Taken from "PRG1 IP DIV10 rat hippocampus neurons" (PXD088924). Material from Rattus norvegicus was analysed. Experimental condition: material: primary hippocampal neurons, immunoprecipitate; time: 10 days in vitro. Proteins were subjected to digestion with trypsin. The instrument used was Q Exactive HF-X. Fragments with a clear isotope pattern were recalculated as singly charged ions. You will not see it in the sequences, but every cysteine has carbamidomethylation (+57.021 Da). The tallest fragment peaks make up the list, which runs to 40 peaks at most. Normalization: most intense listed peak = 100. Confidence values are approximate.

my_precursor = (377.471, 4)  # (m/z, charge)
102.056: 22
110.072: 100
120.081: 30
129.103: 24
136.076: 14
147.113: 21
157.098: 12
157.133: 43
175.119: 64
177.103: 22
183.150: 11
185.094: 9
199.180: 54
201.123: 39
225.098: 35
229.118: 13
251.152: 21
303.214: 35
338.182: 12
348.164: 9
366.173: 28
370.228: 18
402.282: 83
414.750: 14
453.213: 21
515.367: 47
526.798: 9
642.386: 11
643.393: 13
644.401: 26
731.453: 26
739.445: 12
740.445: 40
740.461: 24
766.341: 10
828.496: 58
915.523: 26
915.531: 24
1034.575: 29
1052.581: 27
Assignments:
175.119: y_1 +R
303.214: y_2 +K
402.282: y_3 +V
515.367: y_4 +I
644.401: y_5 +E
731.453: y_6 +S
828.496: y_7 +P
414.750: y_7(2+)
915.523: y_8 +S
1052.581: y_9 +H
526.798: y_9(2+)
1034.575: y_9-18
199.180: a_2
201.123: internal-ID-28
225.098: internal-HS
229.118: internal-ID
251.152: internal-LH
338.182: internal-LHS
102.056: immonium E
110.072: immonium H
Assignment: LIDLHSPSEIVKR, 0.99
Modified residues: none | Explained intensity: 65% | Backbone bonds with an ion: 9 of 12 | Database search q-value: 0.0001 | Organism: Rattus norvegicus